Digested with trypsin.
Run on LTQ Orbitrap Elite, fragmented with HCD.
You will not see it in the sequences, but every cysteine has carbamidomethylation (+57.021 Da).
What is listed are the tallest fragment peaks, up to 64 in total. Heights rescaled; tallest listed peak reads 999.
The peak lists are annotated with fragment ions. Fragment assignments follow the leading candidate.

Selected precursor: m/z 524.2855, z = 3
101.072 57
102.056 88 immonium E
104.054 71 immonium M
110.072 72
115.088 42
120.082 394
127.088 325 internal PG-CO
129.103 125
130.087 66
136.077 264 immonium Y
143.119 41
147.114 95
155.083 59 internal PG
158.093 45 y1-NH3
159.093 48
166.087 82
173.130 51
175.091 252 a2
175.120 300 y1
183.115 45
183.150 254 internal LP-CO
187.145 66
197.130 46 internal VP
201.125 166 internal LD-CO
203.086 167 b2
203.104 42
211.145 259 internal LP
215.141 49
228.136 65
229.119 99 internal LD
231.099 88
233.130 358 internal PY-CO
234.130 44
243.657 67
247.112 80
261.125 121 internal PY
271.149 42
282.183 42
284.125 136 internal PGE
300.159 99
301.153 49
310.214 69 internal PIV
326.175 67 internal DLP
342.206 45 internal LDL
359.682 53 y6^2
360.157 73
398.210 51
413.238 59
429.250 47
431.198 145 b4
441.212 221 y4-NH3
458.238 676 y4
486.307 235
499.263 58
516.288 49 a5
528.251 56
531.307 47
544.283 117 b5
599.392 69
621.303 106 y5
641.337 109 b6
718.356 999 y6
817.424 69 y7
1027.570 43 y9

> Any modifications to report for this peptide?
No, none.

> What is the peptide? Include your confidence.
AMLDLPIVPYPGER
Probability correct: 0.99